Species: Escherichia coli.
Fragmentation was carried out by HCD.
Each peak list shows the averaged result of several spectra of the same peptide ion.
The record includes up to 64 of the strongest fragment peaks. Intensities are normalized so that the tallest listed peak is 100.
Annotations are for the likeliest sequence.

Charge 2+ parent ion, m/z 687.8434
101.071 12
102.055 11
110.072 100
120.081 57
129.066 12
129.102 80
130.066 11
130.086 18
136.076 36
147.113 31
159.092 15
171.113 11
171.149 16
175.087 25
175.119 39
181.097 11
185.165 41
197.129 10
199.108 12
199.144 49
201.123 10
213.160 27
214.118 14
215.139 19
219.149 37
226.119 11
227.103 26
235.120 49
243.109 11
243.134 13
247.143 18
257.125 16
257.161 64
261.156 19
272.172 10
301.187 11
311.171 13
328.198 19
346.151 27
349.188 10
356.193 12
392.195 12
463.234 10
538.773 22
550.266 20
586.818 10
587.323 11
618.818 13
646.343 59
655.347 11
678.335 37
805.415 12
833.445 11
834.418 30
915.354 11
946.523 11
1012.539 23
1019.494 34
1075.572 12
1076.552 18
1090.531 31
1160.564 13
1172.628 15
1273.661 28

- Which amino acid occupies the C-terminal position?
  K, that is, lysine.

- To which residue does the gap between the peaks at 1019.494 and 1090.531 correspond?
  Spacing 71.037 -> alanine (A), residue mass 71.037.

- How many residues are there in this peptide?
  Residues: 15.

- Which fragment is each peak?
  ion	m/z
a2	101.071
b2	129.066
y1-H2O	129.102
y1-NH3	130.086
y1	147.113
y2	261.156
a5	328.198
b5	356.193
y3	392.195
y4	463.234
y5	550.266
y8	834.418
y10	1019.494
y11	1090.531

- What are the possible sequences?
  AGGVAGQGVQSAMNK
Confidence in the match: secure, 99%